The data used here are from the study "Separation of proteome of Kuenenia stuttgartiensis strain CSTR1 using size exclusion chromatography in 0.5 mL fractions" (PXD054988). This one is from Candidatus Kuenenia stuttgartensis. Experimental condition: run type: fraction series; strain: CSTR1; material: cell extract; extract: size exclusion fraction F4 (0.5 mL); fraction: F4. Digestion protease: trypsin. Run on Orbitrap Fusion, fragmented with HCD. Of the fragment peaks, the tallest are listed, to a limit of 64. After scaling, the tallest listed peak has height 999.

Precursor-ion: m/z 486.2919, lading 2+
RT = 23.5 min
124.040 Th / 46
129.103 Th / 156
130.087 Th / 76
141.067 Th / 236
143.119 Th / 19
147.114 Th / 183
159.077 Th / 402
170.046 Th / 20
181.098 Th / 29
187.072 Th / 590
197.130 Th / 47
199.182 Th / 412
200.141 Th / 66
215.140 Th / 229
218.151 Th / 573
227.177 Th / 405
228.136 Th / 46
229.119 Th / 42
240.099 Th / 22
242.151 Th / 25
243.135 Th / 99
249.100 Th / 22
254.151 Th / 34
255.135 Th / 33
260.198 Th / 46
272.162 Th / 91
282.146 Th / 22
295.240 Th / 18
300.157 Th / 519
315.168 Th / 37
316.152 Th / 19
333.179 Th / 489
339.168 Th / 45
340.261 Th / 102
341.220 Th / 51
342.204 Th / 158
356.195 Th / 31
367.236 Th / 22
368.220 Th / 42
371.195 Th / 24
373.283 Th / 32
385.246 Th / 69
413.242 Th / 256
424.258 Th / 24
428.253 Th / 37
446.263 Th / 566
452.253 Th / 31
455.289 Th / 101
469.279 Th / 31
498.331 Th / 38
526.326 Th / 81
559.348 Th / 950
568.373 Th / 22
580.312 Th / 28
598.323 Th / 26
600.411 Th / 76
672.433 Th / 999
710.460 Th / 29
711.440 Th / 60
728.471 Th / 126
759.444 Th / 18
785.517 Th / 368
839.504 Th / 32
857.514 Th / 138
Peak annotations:
y1 +K: 147.114
y2 +A: 218.151
y3 +D: 333.179
y4 +I: 446.263
y5 +I: 559.348
y6 +L: 672.433
y7 +I: 785.517
b2 +GE: 187.072
b3 +I: 300.157
b4 +L: 413.242
b5 +I: 526.326
y1-18: 129.103
y1-17: 130.087
y2-18: 200.141
y3-18: 315.168
y3-17: 316.152
y4-18: 428.253
b3-18: 282.146
a2: 159.077
a3: 272.162
a4: 385.246
a5: 498.331
internal IL-28: 199.182
internal EI-28: 215.140
internal IL: 227.177
internal ID: 229.119
internal EI: 243.135
internal ILI: 340.261
internal IID: 342.204
internal LIID: 455.289
Interpretation: GEILIIDAK
Posterior probability: 99%
Mods: none; Calculated monoisotopic mass: 970.5699 Da; Error: -0.7 ppm; Cleavages seen: 7 of 8; Protein: DNA-directed RNA polymerase subunit beta' (rpoC, Q1Q127); Species: Kuenenia stuttgartiensis; Measured neutral mass: 970.569 Da; Residues whose order the peaks leave open: G1-E2